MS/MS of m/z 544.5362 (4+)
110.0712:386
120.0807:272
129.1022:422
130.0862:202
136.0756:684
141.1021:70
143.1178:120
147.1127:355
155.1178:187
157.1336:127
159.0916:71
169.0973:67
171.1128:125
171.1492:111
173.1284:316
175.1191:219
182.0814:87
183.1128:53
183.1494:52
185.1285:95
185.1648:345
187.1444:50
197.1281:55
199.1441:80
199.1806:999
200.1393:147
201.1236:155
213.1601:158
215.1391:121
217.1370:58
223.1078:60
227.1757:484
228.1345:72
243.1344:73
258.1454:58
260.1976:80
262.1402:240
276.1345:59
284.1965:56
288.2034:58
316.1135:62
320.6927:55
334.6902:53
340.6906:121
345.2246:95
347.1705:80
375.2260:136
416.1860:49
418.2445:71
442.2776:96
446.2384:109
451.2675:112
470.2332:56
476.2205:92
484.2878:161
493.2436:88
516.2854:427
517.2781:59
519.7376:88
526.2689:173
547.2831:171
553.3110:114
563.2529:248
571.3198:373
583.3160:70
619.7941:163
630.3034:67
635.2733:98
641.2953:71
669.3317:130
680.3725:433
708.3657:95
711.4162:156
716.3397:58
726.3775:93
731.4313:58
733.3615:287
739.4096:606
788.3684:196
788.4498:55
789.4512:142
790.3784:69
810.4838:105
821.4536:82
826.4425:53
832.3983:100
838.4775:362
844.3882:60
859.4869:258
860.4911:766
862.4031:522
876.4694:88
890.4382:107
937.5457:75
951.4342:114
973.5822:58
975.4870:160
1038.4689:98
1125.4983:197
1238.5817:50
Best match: RLVDSPAVVLSSYGTHSMQK
Confidence in the match: 99%
Modified residues: none
Molecular formula: C94H155N27O30S
Theoretical neutral mass: 2174.1154 Da
Error: +0.1 ppm
Share of listed intensity explained: 34%
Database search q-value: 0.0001
From protein: Chaperone protein HtpG (htpG, A0A857DKR0)
Position in protein: 527-546
Protein's organism: Dehalobacter restrictus
Precursor neutral mass: 2174.116 Da
Peak annotations: 110.0712 is immonium H, 129.1022 is y(1)-H2O, 130.0862 is y(1)-NH3, 136.0756 is immonium Y, 147.1127 is y(1), 258.1454 is y(2)-NH3, 334.6902 is b(6) 2+, 476.2205 is y(8) 2+, 484.2878 is b(4), 493.2436 is y(4), 519.7376 is y(9) 2+, 553.3110 is b(5)-H2O, 563.2529 is y(10) 2+, 571.3198 is b(5), 619.7941 is y(11) 2+, 630.3034 is y(5), 669.3317 is y(12) 2+, 711.4162 is a(7), 739.4096 is b(7), 788.3684 is y(7), 810.4838 is a(8), 821.4536 is b(8)-NH3, 838.4775 is b(8), 937.5457 is b(9), 951.4342 is y(8), 1038.4689 is y(9), 1125.4983 is y(10), 1238.5817 is y(11)

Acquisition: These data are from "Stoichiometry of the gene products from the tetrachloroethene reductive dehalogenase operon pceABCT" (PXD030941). The sample is from Dehalobacter restrictus. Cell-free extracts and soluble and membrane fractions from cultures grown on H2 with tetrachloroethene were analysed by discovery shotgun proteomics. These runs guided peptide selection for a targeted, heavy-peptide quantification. Proteolytic enzyme: trypsin. Fragmentation: HCD; instrument: Orbitrap Exploris 480.